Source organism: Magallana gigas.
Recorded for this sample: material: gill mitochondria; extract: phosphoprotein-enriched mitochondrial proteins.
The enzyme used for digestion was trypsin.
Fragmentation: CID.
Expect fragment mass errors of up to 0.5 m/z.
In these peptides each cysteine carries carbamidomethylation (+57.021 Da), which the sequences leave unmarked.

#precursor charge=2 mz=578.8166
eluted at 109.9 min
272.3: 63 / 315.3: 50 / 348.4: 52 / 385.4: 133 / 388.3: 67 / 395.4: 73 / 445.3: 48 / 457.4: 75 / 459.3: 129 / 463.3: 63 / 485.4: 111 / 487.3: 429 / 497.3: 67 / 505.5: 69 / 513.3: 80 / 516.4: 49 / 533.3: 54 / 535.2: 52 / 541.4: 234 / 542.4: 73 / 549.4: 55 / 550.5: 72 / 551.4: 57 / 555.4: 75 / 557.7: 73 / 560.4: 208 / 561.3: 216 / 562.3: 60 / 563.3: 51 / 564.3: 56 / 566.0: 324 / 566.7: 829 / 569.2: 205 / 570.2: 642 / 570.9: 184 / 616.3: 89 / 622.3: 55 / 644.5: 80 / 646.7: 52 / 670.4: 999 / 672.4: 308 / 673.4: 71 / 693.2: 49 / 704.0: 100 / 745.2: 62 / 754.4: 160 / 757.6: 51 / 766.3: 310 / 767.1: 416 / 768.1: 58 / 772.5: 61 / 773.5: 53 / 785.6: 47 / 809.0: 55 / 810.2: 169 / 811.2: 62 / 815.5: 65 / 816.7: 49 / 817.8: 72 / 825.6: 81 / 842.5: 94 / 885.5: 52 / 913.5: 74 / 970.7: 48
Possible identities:
1) WGAGLMGVLPR (prob. 0.99)
Mods: none
Formula: C53H85N15O12S
Monoisotopic mass: 1155.6223 Da
Precursor mass error: -3.1 ppm
Source protein: ADP-ribosylhydrolase ARH1 (CGI_10013986, K1R8Q8)
Protein positions: 201-211
Precursor neutral mass: 1155.619 Da
Fragment assignments: 570.2 -> precursor-H2O++, 672.4 -> y6, 541.4 -> y5, 754.4 -> b8-H2O, 385.4 -> y3, 485.4 -> b5, 842.5 -> y8, 616.3 -> b6, 825.6 -> y8-NH3, 913.5 -> y9, 542.4 -> y5 isotope, 272.3 -> y2, 772.5 -> b8, 885.5 -> b9, 315.3 -> b3, 970.7 -> y10, 785.6 -> y7